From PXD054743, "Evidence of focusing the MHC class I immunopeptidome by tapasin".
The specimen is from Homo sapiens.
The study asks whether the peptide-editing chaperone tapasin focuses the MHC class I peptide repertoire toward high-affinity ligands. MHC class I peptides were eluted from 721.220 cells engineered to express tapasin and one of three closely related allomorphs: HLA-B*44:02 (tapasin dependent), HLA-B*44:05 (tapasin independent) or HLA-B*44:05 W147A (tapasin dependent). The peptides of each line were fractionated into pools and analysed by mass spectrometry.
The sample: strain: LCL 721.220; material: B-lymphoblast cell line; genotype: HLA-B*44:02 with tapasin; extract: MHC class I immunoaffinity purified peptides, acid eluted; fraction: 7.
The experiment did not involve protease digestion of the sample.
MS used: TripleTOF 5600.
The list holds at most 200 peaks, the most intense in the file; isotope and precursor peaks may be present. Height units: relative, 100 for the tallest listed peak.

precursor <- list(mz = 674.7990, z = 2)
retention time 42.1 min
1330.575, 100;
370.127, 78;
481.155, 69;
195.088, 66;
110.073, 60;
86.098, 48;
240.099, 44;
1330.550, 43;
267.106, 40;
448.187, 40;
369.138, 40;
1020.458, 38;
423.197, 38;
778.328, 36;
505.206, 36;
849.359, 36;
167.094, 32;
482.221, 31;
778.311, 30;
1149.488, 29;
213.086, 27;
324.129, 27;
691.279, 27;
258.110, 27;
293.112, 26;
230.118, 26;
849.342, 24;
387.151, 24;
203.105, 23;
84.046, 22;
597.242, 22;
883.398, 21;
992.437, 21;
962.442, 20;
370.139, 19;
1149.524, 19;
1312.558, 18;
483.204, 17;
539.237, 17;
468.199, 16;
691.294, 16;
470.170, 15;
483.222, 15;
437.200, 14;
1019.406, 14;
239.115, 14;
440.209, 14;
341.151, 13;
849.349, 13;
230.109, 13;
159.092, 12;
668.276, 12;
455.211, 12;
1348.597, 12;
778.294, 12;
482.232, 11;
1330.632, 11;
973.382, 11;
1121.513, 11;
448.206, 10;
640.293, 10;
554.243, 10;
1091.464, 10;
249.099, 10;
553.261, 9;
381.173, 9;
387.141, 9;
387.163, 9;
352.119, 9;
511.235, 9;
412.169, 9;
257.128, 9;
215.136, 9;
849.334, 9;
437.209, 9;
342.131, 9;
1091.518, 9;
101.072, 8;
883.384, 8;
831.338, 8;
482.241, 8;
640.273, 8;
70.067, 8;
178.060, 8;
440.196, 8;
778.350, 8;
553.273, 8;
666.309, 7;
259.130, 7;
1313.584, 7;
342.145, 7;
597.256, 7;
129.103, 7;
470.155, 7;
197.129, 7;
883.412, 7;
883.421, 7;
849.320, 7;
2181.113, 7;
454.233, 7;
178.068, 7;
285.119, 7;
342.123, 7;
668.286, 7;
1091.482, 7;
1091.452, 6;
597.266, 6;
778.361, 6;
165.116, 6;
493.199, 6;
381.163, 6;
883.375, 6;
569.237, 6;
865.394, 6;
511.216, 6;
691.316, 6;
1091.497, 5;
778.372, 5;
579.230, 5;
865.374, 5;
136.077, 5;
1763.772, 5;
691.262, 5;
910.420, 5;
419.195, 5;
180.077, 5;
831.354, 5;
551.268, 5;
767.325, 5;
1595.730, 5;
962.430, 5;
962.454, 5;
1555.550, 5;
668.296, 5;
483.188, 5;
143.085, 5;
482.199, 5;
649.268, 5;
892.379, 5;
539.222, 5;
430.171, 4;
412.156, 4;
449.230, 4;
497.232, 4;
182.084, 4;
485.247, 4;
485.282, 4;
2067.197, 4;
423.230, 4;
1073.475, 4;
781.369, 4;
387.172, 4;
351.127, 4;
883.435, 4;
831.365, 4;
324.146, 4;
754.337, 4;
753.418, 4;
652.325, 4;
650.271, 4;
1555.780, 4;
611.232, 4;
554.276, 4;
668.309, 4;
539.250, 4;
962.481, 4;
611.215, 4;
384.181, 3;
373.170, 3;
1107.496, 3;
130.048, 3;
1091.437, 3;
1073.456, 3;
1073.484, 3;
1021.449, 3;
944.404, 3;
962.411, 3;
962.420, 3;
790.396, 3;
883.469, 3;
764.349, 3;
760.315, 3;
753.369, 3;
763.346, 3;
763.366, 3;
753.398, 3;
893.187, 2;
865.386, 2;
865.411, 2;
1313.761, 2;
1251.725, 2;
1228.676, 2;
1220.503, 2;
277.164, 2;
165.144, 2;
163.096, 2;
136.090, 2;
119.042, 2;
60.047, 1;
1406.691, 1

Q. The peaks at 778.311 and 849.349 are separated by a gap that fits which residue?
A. It works out to 71.038, which fits alanine (A) (residue mass 71.037).

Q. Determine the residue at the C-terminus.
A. Y, that is, tyrosine.

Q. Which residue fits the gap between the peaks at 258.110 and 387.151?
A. The spacing comes out at 129.041. That corresponds to glutamate (E), residue mass 129.043.

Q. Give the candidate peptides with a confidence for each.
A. QEELASWGHEY (secure)

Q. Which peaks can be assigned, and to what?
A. [(86.098, "imm. L/I"), (101.072, "a1"), (110.073, "imm. H"), (136.077, "imm. Y"), (159.092, "imm. W"), (182.084, "y1"), (230.118, "a2"), (240.099, "b2-H2O"), (258.110, "b2"), (293.112, "y2-H2O"), (324.129, "int GHE"), (369.138, "b3-H2O"), (370.127, "b3-NH3"), (370.139, "b3-H2O iso1"), (387.151, "b3"), (430.171, "y3-H2O"), (448.187, "y3"), (468.199, "int SWGH"), (482.221, "b4-H2O"), (483.204, "b4-NH3"), (505.206, "y4"), (511.216, "b9-NH3^2+"), (553.261, "b5-H2O"), (554.243, "b5-NH3"), (640.293, "b6-H2O"), (691.279, "y5"), (760.315, "y6-H2O"), (778.311, "y6"), (831.338, "y7-H2O"), (849.349, "y7"), (883.398, "b8-H2O"), (962.442, "y8"), (1020.458, "b9-H2O"), (1021.449, "b9-NH3"), (1073.475, "y9-H2O"), (1091.464, "y9"), (1149.488, "b10-H2O"), (1220.503, "y10")]

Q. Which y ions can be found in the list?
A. y1, y3, y4, y5, y6, y7, y8, y9 and y10.

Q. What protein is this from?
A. 26S proteasome non-ATPase regulatory subunit 2 (PSMD2, Q13200), residues 148 to 158.

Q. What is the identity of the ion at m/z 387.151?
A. That peak, m/z 387.151, is b3: the first 3 residues (QEE), charge 1+.

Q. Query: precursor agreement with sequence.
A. Calculated m/z: 674.7938; error: +7.6 ppm.